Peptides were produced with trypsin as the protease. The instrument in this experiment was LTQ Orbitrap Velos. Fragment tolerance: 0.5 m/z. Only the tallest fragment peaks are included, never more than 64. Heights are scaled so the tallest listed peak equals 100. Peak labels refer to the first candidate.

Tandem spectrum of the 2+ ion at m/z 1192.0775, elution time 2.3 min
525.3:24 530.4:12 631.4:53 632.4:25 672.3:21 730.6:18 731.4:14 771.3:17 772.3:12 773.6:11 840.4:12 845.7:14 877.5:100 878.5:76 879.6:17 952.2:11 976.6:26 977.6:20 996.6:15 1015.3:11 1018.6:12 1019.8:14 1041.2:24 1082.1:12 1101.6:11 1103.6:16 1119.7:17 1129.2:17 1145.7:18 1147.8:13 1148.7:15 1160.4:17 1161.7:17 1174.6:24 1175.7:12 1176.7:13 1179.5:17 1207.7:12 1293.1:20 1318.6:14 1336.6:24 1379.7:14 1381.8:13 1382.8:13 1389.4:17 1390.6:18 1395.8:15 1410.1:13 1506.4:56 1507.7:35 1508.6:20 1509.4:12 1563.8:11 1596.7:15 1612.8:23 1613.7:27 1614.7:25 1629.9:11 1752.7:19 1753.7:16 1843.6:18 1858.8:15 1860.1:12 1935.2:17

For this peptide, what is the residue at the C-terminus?
That is lysine (K).

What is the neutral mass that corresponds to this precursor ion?
2382.140 Da, obtained as 2 × (m/z − 1.00728).

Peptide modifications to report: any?
Yes. Mods: cyclisation to pyroglutamate on the N-terminus, oxidation on M7 and oxidation on M10.

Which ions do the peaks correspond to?
530.4 (y5); 631.4 (y6); 730.6 (y7); 877.5 (y8); 976.6 (y9); 1148.7 (y11); 1612.8 (y15); 1858.8 (y17); 1015.3 (y19++); 525.3 (b6); 672.3 (b7); 771.3 (b8); 1336.6 (b13); 1752.7 (b17); 840.4 (b9-H2O); 1318.6 (b13-H2O); 1390.6 (b14-NH3); 632.4 (y6 isotope); 977.6 (y9 isotope); 1613.7 (y15 isotope); 1753.7 (b17 isotope)

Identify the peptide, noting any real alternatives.
(pyro)-QATAAVM(ox)VSM(ox)DDTAVFVTVVGQK
Confidence in the match: 0.99

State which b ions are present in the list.
b6, b7, b8, b13 and b17.

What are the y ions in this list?
y5, y6, y7, y8, y9, y11, y15, y17 and y19.